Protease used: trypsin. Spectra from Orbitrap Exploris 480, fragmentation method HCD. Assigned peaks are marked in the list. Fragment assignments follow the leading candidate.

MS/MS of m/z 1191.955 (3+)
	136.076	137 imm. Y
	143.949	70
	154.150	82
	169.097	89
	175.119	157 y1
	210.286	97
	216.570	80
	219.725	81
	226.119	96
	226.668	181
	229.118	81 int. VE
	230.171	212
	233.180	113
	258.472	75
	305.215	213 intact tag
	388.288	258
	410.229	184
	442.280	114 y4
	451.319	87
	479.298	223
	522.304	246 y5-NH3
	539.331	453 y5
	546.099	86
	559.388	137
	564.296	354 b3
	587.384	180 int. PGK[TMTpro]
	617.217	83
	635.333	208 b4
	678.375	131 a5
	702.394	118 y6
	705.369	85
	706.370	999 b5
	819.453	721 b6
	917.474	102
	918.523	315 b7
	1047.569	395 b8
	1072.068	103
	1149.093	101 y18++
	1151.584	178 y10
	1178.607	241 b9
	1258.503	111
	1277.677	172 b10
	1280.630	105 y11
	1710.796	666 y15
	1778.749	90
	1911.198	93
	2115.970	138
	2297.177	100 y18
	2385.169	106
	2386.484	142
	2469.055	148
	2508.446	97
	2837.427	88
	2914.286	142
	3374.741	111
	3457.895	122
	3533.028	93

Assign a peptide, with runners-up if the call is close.
[TMTpro]-SGDAAIVEMVPGK[TMTpro]PMCVESFSQYPPLGR
ID confidence: near certain, 99%